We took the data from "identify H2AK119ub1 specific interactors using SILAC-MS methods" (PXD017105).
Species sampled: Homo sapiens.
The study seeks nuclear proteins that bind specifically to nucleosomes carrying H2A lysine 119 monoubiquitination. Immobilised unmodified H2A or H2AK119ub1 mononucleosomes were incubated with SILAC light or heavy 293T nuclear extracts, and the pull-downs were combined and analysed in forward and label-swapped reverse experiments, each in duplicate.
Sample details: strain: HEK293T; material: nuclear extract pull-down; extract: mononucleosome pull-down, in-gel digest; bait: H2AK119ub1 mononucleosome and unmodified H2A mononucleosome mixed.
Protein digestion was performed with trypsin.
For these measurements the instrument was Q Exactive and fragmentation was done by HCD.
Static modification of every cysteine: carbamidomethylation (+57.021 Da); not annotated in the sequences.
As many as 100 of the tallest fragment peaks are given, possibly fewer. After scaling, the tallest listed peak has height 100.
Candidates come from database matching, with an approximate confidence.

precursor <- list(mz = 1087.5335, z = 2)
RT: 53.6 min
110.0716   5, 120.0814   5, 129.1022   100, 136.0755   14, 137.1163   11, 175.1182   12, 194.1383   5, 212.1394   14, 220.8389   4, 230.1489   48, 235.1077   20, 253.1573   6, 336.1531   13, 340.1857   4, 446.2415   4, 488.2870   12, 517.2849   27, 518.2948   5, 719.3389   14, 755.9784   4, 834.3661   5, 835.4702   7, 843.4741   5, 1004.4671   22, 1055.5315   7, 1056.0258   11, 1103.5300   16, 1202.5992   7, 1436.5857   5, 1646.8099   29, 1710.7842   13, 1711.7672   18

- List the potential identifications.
  YATKPM[Oxidation]TYVVGIDSDGWVR
Confidence: very high

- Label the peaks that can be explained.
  {"1646.81": "y(15)-CH4SO", "517.28": "y(4)", "1004.47": "y(9)", "235.11": "b(2)", "1103.53": "y(10)", "719.34": "y(6)", "136.08": "immonium Y", "1710.78": "y(15)", "336.15": "b(3)", "175.12": "y(1)", "1202.60": "y(11)", "834.37": "y(7)", "446.24": "b(4)-H2O"}

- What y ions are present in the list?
  y1, y4, y6, y7, y9, y10, y11 and y15.

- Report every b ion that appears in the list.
  b2 and b3.

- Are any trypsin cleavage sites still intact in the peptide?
  The peptide contains none.

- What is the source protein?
  DNA repair protein complementing XP-C cells (XPC, Q01831), residues 561 to 579.